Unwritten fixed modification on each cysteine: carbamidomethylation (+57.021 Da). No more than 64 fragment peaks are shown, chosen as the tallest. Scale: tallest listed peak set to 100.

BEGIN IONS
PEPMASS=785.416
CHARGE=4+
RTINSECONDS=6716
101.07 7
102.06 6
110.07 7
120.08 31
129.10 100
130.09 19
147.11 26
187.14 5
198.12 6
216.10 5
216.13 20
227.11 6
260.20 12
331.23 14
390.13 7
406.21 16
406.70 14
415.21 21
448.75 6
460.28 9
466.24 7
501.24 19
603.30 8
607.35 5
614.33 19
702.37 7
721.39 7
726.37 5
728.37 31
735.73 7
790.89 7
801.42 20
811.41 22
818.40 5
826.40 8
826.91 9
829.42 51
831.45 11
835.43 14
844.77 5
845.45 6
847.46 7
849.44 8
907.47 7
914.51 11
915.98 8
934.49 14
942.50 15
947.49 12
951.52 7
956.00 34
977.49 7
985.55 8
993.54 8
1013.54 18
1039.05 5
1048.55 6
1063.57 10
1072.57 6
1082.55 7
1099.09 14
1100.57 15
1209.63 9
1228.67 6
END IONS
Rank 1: SRQELNTIASKPPRDHVFQVNNFEALK
Confidence in the match: confident, 99%
Not ruled out: none
Molecular formula: C138H220N42O42; Explained intensity: 88%; Taxon: Homo sapiens; Observed mass: 3137.635 Da; Order not fixed by the main ion series: S1-E4, P13-D15
Fragment assignments: 147.11 y1, 260.20 y2, 331.23 y3, 460.28 y4, 607.35 y5, 721.39 y6, 835.43 y7, 934.49 y8, 1209.63 y10, 907.47 y15^2, 956.00 y16^2, 1063.57 y18^2, 1099.09 y19^2, 501.24 b4, 614.33 b5, 728.37 b6, 829.42 b7, 415.21 b7^2, 942.50 b8, 1013.54 b9, 1100.57 b10, 1228.67 b11, 847.46 b15^2, 915.98 b16^2, 1039.05 b18^2, 735.73 b19^3, 844.77 b22^3, 129.10 y1-H2O, 130.09 y1-NH3, 818.40 y7-NH3, 947.49 y16-NH3^2, 227.11 b2-NH3, 811.41 b7-H2O, 406.21 b7-H2O^2, 406.70 b7-NH3^2, 1082.55 b10-H2O, 801.42 a7, 914.51 a8, 985.55 a9, 1072.57 a10, 198.12 internal-SK-H2O, 216.10 internal-NT, 216.13 internal-SK, 466.24 internal-PPRD, 603.30 internal-PPRDH, 702.37 internal-PPRDHV, 101.07 immonium Q, 102.06 immonium E, 110.07 immonium H, 120.08 immonium F

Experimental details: Sample from Homo sapiens. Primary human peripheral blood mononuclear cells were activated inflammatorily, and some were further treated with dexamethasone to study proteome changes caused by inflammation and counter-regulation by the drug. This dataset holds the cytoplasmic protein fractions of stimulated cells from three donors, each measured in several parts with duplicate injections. Conditions of this sample: material: peripheral blood mononuclear cells; treatment: inflammatory stimulation; extract: cytoplasmic protein fraction; method: Q Exactive, shotgun LC-MS/MS. For digestion, trypsin was used. The spectra were recorded with HCD fragmentation.